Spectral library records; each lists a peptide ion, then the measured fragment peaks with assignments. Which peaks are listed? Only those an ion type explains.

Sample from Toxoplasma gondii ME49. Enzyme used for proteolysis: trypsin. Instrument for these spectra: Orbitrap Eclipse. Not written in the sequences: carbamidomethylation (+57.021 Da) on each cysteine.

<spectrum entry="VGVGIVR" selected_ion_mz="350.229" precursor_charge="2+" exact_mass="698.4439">
<mz>72.081 86.096 112.086 129.102 143.118 157.097 158.092 171.113 175.119 185.165 213.160 214.119 257.161 270.181 274.188 313.188 327.204 370.244 387.272 427.267 444.293 526.335 543.362 583.355 600.383</mz>
<intensity>100 59 1 17 7 12 4 4 23 1 2 5 15 5 5 1 5 1 3 5 45 1 16 4 70</intensity>
<assignment>"V immonium" "L/I immonium" "R-NH3 immonium" "a2+" "int GI-CO" "b2+" "y1-NH3+" "int GI" "y1+" "int IV-CO" "int IV" "int GVG" "y2-NH3+" "int VGI" "y2+" "b4+" "int GVGI" "y3-NH3+" "y3+" "y4-NH3+" "y4+" "y5-NH3+" "y5+" "y6-NH3+" "y6+"</assignment>
</spectrum>
Conf.: 99%

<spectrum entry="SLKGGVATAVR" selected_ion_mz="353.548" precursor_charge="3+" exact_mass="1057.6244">
<mz>84.081 86.096 112.087 158.092 173.129 175.119 201.124 257.161 274.188 328.200 342.214 345.225 429.248 443.261 446.272 499.299 514.334 517.310 542.332 712.406</mz>
<intensity>98 48 10 22 70 80 9 15 33 8 20 64 8 14 100 29 8 20 28 25</intensity>
<assignment>"K-NH3 immonium" "L/I immonium" "R-NH3 immonium" "y1-NH3+" "a2+" "y1+" "b2+" "y2-NH3+" "y2+" "y3-NH3+" "int KGGV" "y3+" "y4-NH3+" "b5+" "y4+" "y5-H2O+" "a6+" "y5+" "b6+" "y8-H2O+"</assignment>
</spectrum>
Conf.: 99%